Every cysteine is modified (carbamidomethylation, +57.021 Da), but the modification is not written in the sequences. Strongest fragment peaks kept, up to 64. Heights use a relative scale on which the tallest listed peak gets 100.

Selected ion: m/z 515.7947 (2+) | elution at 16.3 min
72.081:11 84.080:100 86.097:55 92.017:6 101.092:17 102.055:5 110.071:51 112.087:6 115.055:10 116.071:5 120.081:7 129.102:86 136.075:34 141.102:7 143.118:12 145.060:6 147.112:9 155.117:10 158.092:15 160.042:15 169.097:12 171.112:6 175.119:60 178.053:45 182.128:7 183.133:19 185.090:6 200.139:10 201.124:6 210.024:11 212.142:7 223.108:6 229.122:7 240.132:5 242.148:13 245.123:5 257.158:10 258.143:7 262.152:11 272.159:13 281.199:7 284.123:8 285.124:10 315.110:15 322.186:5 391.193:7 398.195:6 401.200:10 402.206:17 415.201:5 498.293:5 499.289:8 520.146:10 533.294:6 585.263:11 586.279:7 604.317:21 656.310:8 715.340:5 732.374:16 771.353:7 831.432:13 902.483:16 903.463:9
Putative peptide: KAVQATWAR
Est. probability: 0.99
Also possible: none close
Calculated mass: 1029.5720 Da | Error: +2.8 ppm | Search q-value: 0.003 | From protein: Cytoglobin (Cygb, Q9CX80) | Residues: 25-33 | Neutral mass: 1029.575 Da
Peak labels: 72.081 [V immonium], 84.080 [K-NH3 immonium], 112.087 [R-NH3 immonium], 158.092 [y1-NH3], 175.119 [y1], 182.128 [b2-H2O], 200.139 [b2], 258.143 [y4-H2O²⁺], 281.199 [b3-H2O], 415.201 [y3-NH3], 498.293 [b5], 604.317 [y5], 715.340 [y6-NH3], 732.374 [y6], 831.432 [y7], 902.483 [y8]

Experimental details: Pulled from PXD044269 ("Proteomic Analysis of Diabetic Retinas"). The sample comes from Mus musculus. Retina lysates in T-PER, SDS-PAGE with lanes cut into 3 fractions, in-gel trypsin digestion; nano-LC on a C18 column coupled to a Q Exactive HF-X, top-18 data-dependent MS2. Sample details: strain: C57BL/6J; material: retina; extract: global proteome (no glycan enrichment). Protease used: trypsin.